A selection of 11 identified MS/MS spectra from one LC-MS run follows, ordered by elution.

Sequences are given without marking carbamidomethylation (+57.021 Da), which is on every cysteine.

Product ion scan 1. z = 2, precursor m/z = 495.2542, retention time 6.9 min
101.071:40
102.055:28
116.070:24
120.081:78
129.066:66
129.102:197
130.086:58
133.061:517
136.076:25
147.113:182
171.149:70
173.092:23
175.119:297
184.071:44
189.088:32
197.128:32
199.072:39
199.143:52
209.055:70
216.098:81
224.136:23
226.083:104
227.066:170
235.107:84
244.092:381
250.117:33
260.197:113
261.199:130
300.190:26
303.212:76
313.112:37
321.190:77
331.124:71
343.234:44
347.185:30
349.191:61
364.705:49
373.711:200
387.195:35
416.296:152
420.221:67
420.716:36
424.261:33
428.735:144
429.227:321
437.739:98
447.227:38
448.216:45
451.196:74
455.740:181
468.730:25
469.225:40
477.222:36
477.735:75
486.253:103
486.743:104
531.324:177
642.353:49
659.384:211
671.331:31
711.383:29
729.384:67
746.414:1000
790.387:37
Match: DQSQDLKR, 0.99
Monoisotopic mass: 988.4938 Da; Share of listed intensity explained: 58%; Residues the ladder does not order: none
Explained peaks:
746.414 → y6
244.092 → b2
429.227 → y7-NH3++
175.119 → y1
659.384 → y5
373.711 → y6++
531.324 → y4
227.066 → b2-NH3
416.296 → y3
428.735 → y7-H2O++
486.743 → precursor-NH3++
226.083 → b2-H2O
486.253 → precursor-H2O++
437.739 → y7++
216.098 → a2
321.190 → y5-H2O++
303.212 → y2
331.124 → b3
729.384 → y6-NH3
642.353 → y5-NH3
364.705 → y6-H2O++
101.071 → Q immonium
313.112 → b3-H2O

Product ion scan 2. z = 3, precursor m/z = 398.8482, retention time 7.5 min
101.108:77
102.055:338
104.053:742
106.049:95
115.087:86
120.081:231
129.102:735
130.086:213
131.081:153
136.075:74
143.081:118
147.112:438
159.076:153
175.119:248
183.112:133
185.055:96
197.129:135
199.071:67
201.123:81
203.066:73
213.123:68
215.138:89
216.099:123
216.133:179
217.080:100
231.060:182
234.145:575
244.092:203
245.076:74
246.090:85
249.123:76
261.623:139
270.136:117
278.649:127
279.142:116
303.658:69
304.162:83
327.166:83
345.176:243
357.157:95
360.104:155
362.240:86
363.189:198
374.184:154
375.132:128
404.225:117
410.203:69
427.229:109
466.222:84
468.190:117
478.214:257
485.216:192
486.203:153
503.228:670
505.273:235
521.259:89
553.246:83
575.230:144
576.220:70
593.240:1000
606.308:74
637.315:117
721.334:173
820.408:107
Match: KMNEVDDESK, 0.99
Monoisotopic mass: 1193.5234 Da; Share of listed intensity explained: 66%; Protein match: Uncharacterized protein (AXG93_1409s1230, A0A176WKT2); Organism: Marchantia polymorpha; Residues the ladder does not order: K1-N3
Explained peaks:
593.240 → y5
104.053 → M immonium
129.102 → y1-H2O
503.228 → b4
234.145 → y2
147.112 → y1
102.055 → E immonium
478.214 → y4
345.176 → y3-H2O
130.086 → y1-NH3
244.092 → int(NE)
363.189 → y3
485.216 → b4-H2O
231.060 → int(DD)
216.133 → y2-H2O
360.104 → int(DDE)
374.184 → b3
486.203 → b4-NH3
575.230 → y5-H2O
375.132 → int(MNE)
216.099 → int(NE-CO)
217.080 → int(ES)
357.157 → b3-NH3
246.090 → int(MN)
101.108 → a1
245.076 → int(DE)
203.066 → int(DD-CO)
576.220 → y5-NH3
199.071 → int(ES-H2O)

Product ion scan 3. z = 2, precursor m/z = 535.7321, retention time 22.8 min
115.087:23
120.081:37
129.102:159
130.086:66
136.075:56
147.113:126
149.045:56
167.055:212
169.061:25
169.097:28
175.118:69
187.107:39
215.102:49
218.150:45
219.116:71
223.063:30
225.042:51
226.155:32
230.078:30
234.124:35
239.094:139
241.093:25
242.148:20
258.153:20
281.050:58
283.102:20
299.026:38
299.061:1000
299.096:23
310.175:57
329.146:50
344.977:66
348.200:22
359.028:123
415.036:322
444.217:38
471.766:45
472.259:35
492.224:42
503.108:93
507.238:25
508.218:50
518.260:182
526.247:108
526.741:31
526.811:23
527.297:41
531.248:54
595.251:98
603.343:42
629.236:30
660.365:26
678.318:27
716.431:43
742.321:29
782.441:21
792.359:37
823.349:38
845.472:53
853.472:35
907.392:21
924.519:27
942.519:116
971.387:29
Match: VDNFSGEM[Oxidation]R, 0.90
Monoisotopic mass: 1069.4499 Da; Share of listed intensity explained: 13%; Residues the ladder does not order: G6-M8
Explained peaks:
595.251 → y5
175.118 → y1
531.248 → y5-CH4SO
329.146 → b3
508.218 → y4
215.102 → b2
187.107 → a2
444.217 → y4-CH4SO
120.081 → F immonium
792.359 → y7-CH4SO
971.387 → y8
742.321 → y6
678.318 → y6-CH4SO
907.392 → y8-CH4SO

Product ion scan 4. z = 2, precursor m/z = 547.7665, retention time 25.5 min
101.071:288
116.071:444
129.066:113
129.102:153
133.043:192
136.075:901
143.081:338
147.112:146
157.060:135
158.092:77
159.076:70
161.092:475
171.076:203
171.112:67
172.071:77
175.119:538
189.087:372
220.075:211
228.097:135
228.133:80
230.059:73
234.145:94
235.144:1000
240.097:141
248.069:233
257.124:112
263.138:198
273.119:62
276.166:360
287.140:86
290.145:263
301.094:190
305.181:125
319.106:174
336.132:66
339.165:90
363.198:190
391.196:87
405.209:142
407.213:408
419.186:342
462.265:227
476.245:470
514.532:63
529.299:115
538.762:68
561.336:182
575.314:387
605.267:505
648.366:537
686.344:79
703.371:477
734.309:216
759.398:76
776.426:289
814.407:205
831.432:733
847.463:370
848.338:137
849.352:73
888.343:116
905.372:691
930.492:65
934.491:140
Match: CSAQSVVSTR, 0.99
Monoisotopic mass: 1093.5186 Da; Share of listed intensity explained: 28%; Residues the ladder does not order: none
Explained peaks:
175.119 → y1
648.366 → y6
847.463 → y8
276.166 → y2
776.426 → y7
101.071 → Q immonium
248.069 → b2
462.265 → y4
220.075 → a2
133.043 → a1
301.094 → b3-H2O
363.198 → y3
561.336 → y5
319.106 → b3
934.491 → y9
158.092 → y1-NH3
759.398 → y7-NH3
230.059 → b2-H2O
538.762 → precursor-H2O++
Further peaks fit a co-eluting peptide: YVQQVAETR/2 at m/z 547.29, with b2 263.138, b3 391.196, y3 405.209, y4 476.245, y5 575.314, y6 703.371, y7 831.432, y8 930.492

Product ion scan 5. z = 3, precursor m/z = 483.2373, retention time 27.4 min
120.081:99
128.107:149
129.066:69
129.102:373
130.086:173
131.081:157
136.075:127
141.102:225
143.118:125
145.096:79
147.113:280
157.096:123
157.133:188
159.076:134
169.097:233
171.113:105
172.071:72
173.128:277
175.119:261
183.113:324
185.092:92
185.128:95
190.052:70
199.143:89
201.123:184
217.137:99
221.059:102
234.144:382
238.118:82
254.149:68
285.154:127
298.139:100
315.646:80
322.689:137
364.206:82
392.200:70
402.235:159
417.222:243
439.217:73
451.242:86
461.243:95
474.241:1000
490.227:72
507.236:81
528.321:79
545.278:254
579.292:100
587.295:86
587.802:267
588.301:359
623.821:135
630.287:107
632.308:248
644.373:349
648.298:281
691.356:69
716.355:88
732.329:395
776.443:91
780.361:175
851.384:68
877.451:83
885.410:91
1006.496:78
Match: TPYQTGPASAGGANR, 0.99
Monoisotopic mass: 1446.6852 Da; Share of listed intensity explained: 26%; Protein match: Eukaryotic translation initiation factor 3 subunit C (AXG93_1247s1120, A0A176WN22); Organism: Marchantia polymorpha; Residues the ladder does not order: T1-Q4, T5-G6, P7-A8, G12-N14
Explained peaks:
474.241 → y5
648.298 → b6
175.119 → y1
545.278 → y6
632.308 → y7
417.222 → y4
136.075 → Y immonium
630.287 → b6-H2O
171.113 → a2
885.410 → b9-H2O
490.227 → b4

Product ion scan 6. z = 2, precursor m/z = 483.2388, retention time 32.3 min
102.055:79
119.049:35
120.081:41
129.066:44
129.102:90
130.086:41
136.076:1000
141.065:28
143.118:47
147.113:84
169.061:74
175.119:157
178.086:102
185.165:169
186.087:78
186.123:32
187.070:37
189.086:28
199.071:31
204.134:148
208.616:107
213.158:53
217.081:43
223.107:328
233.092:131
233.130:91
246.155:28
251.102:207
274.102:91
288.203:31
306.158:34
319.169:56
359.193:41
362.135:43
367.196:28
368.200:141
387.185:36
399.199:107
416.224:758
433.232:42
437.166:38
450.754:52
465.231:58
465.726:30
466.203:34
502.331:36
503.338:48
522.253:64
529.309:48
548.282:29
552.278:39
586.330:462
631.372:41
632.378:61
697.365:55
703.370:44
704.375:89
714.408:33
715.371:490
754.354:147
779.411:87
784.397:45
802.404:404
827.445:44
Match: YSEGLPGSR, 0.99
Monoisotopic mass: 964.4614 Da; Share of listed intensity explained: 67%; Protein match: Serine hydroxymethyltransferase (AXG93_1962s1250, A0A176WDF2); Organism: Marchantia polymorpha; Residues the ladder does not order: G7-S8
Explained peaks:
136.076 → Y immonium
416.224 → y4
715.371 → y7
586.330 → y6
802.404 → y8
223.107 → a2
251.102 → b2
175.119 → y1
233.092 → b2-H2O
399.199 → y4-NH3
208.616 → y4++
274.102 → int(SEG)
102.055 → E immonium
169.061 → int(EG-H2O)
319.169 → y3
697.365 → y7-H2O
529.309 → y5
784.397 → y8-H2O
217.081 → int(SE)
362.135 → b3-H2O
437.166 → b4
187.070 → int(EG)
387.185 → int(SEGL)
199.071 → int(SE-H2O)
189.086 → int(SE-CO)

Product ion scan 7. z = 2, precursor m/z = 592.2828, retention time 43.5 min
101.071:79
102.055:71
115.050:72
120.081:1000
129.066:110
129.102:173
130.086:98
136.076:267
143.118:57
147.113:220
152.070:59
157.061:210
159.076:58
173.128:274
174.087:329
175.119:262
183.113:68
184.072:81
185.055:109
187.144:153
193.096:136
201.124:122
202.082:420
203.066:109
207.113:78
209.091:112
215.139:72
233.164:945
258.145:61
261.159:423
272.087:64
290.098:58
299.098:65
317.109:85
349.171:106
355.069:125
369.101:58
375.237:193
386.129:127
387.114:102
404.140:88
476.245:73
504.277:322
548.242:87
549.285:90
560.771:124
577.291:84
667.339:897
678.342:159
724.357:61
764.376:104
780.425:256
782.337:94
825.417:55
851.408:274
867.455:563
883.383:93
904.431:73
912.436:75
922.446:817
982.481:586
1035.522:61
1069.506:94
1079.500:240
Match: NSDSLYETVR, 0.99
Monoisotopic mass: 1182.5517 Da; Share of listed intensity explained: 40%; Protein match: Fatty acid hydroxylase domain-containing protein (AXG93_1615s1300, A0A176VX58); Organism: Marchantia polymorpha; Residues the ladder does not order: T8-V9
Explained peaks:
667.339 → y5
982.481 → y8
867.455 → y7
202.082 → b2
174.087 → a2
504.277 → y4
136.076 → Y immonium
175.119 → y1
780.425 → y6
375.237 → y3
386.129 → b4-H2O
185.055 → b2-NH3
387.114 → b4-NH3
1069.506 → y9
404.140 → b4
317.109 → b3
184.072 → b2-H2O
102.055 → E immonium
299.098 → b3-H2O
272.087 → int(SDS-H2O)
290.098 → int(SDS)

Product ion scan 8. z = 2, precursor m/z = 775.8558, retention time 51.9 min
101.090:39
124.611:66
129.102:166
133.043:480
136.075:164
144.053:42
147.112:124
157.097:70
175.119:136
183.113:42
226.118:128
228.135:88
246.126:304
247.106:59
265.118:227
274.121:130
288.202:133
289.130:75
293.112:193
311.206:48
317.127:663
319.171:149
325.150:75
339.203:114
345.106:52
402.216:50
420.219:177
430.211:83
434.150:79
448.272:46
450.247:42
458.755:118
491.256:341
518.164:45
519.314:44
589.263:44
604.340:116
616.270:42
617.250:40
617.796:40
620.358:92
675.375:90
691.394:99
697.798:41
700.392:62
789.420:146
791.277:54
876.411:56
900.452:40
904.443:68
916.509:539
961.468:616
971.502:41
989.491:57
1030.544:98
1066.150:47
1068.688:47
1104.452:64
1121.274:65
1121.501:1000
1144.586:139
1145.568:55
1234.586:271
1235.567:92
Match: GVCICGDNAIATGSR, 0.99
Monoisotopic mass: 1549.6977 Da; Share of listed intensity explained: 59%; Protein match: Phospholipase A-2-activating protein (AXG93_1587s1290, A0A176WP14); Organism: Marchantia polymorpha; Residues the ladder does not order: G1-V2, G13-S14
Explained peaks:
1121.501 → y11
317.127 → b3
961.468 → y10
133.043 → C(cam) immonium
491.256 → y5
246.126 → int(CI-CO)
1234.586 → y12
420.219 → y4
129.102 → a2
319.171 → y3
789.420 → y8
175.119 → y1
274.121 → int(CI)
604.340 → y6
675.375 → y7
430.211 → b4
434.150 → int(CIC)
289.130 → a3
157.097 → b2
904.443 → y9
402.216 → a4
617.796 → y12++

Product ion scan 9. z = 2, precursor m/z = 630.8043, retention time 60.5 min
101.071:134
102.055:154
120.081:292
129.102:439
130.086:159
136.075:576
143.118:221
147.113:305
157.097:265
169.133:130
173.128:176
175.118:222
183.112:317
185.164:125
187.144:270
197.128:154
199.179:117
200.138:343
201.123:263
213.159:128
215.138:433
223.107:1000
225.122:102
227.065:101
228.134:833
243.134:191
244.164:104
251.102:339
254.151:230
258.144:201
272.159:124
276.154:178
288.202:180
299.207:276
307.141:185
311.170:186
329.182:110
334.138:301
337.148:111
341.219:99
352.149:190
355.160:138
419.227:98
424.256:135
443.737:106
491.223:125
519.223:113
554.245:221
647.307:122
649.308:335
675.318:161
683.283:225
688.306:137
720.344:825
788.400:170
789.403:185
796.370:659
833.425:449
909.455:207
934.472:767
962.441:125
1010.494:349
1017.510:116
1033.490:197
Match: SYTIIEYDEK, 0.99
Monoisotopic mass: 1259.5921 Da; Share of listed intensity explained: 34%; Protein match: Uncharacterized protein (Mp_6g14120, A0AAF6BRV9); Organism: Marchantia polymorpha; Residues the ladder does not order: S1-Y2, Y7-D8
Explained peaks:
223.107 → a2
796.370 → y6
136.075 → Y immonium
129.102 → y1-H2O
1010.494 → y8
251.102 → b2
147.113 → y1
334.138 → b3-H2O
683.283 → y5
554.245 → y4
909.455 → y7
258.144 → y2-H2O
352.149 → b3
276.154 → y2
130.086 → y1-NH3
102.055 → E immonium
Further peaks fit a co-eluting peptide: VGAVTIATNMAGR/2 at m/z 630.84, with b2 157.097, y1 175.118, b3 228.134, y6 649.308, y7 720.344, y8 833.425, y9 934.472

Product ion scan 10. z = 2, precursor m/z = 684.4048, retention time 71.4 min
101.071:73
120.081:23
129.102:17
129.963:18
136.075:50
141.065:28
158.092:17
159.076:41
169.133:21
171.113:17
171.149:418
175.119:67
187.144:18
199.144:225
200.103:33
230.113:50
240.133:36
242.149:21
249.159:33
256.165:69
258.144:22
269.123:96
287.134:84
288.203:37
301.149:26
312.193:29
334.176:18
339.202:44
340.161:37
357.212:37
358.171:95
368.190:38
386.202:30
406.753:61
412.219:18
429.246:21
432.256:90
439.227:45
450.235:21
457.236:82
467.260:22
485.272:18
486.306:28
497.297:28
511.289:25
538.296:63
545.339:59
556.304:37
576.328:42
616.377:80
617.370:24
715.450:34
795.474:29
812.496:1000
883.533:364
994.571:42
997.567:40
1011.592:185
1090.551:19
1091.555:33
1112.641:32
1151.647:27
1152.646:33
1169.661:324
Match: VVGTQAPVALGSLR, 0.99
Monoisotopic mass: 1366.7932 Da; Share of listed intensity explained: 86%; Protein match: NAD-dependent epimerase/dehydratase domain-containing protein (AXG93_464s1100, A0A176WQI7); Organism: Marchantia polymorpha; Residues the ladder does not order: G11-S12
Explained peaks:
812.496 → y8
171.149 → a2
883.533 → y9
1169.661 → y12
199.144 → b2
1011.592 → y10
269.123 → int(GTQ-H2O)
358.171 → int(GTQA)
432.256 → y4
287.134 → int(GTQ)
616.377 → y6
101.071 → Q immonium
256.165 → b3
175.119 → y1
538.296 → b6-H2O
406.753 → y8++
545.339 → y5
230.113 → int(TQ)
339.202 → b4-H2O
576.328 → y12-H2O++
994.571 → y10-NH3
159.076 → int(GT)
556.304 → b6
357.212 → b4
288.203 → y2
240.133 → int(VGT-H2O)
715.450 → y7
1152.646 → y12-H2O M+1
200.103 → int(QA)
1112.641 → y11
386.202 → int(VGTQ)
795.474 → y8-NH3
141.065 → int(GT-H2O)
497.297 → y10-H2O++
1151.647 → y12-H2O
301.149 → int(TQA)
258.144 → int(VGT)
467.260 → b5-H2O
242.149 → int(ALG)
485.272 → b5
158.092 → y1-NH3
171.113 → int(VA)

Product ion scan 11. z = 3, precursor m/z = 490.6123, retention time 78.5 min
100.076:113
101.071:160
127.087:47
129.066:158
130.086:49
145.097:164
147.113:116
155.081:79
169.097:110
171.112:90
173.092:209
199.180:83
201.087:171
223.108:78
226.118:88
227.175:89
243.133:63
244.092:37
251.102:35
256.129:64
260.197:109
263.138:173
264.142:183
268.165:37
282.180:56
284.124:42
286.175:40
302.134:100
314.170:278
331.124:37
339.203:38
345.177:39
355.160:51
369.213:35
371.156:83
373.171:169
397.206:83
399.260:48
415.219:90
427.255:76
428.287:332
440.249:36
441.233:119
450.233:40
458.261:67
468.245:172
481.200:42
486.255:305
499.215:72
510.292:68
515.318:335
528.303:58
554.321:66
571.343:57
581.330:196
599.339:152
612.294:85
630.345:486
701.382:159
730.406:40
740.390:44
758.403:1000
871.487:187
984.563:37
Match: ATAELLLGADSPAIK, 0.99
Monoisotopic mass: 1468.8137 Da; Share of listed intensity explained: 81%; Residues the ladder does not order: A1-T2, A3-E4, P12-A13
Explained peaks:
758.403 → y8
630.345 → y6
515.318 → y5
428.287 → y4
486.255 → b5
314.170 → int(AEL)
173.092 → b2
581.330 → b6-H2O
871.487 → y9
468.245 → b5-H2O
201.087 → int(AE)
373.171 → b4
145.097 → a2
101.071 → int(GA-CO)
701.382 → y7
129.066 → int(GA)
599.339 → b6
147.113 → y1
169.097 → int(PA)
260.197 → y2
302.134 → int(TAE)
415.219 → int(TAEL)
171.112 → int(LG)
227.175 → int(LL)
226.118 → b3-H2O
199.180 → int(LL-CO)
371.156 → int(ADSP)
155.081 → b2-H2O
427.255 → int(AELL)
458.261 → a5
256.129 → int(SPA)
243.133 → int(EL)
571.343 → a6
282.180 → int(PAI)
355.160 → b4-H2O
130.086 → y1-NH3
740.390 → y8-H2O
284.124 → int(TAE-H2O)
345.177 → a4
331.124 → int(GADS)
984.563 → y10
244.092 → int(GAD)
369.213 → int(SPAI)

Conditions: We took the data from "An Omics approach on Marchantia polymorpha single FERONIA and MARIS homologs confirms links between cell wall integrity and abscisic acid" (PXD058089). Species: Marchantia polymorpha. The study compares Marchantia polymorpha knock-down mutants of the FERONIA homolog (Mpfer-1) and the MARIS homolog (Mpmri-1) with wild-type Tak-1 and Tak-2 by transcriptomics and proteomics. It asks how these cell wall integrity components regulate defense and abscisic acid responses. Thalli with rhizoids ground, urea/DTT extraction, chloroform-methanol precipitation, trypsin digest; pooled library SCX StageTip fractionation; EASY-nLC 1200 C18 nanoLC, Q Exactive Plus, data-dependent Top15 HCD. Conditions of this sample: run type: fraction series; material: thallus with rhizoids; pooled conditions: Tak-1, Tak-2, Mpfer-1, Mpmri-1; extract: strong cation exchange fractionation; fraction: SCX fraction 5. Protein cleavage by trypsin. The peptide ions were fragmented by HCD; the mass spectrometer was Q Exactive Plus.